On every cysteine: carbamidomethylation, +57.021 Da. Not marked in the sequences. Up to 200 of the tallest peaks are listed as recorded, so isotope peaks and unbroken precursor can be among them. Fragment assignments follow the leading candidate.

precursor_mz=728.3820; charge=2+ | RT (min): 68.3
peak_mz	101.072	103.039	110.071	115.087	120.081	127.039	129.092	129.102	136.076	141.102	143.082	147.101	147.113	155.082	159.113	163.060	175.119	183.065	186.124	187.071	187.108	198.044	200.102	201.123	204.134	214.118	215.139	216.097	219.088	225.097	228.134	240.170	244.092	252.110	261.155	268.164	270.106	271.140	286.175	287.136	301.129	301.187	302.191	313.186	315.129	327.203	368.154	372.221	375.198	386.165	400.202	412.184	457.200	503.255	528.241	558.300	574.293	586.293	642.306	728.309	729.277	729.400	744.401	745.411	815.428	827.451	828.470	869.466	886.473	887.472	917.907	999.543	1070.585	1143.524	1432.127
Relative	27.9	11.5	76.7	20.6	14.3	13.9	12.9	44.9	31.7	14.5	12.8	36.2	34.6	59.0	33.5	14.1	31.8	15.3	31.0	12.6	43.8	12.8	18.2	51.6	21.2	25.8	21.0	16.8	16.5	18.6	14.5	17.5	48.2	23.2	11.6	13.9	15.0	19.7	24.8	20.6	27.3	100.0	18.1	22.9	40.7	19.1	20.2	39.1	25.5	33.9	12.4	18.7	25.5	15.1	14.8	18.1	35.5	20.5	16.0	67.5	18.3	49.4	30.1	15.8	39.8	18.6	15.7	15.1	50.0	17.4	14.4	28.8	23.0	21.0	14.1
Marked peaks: y1 147.11, y2 261.16, y3 375.20, y4 503.26, y5 574.29, y7 744.40, y8 815.43, y9 886.47, y10 999.54, y11 1070.59, b2 187.07, b3 244.09, b4 315.13, b5 386.17, b6 457.20, y1-H2O 129.10, b5-H2O 368.15, a3 216.10, a4 287.14, internal-GAA 200.10, internal-AAA 214.12, internal-GAAA 271.14, internal-LAQ 313.19, internal-AAAL 327.20, imm Q 101.07, y9 isotope 887.47
Top hit: ADGAAALAAGLAQNNK
Confidence in the match: high
Elemental formula: C60H102N20O22; Calculated mass: 1454.7478 Da; Precursor error: +1.2 ppm; Cleavages seen: 13 of 15; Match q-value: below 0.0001; Protein: DUF4476 domain-containing protein (CHLRE_10g424600v5, A0A2K3D9F4); Location: 1046-1061; Organism: Chlamydomonas reinhardtii; Neutral mass: 1454.749 Da

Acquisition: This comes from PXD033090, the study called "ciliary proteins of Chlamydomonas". Derived from Chlamydomonas reinhardtii. Experimental condition: strain: 21gr (CC-1690, mt+); genotype: wild type; material: cilia. Proteins were subjected to digestion with trypsin. MS/MS on Q Exactive HF, fragmentation by HCD.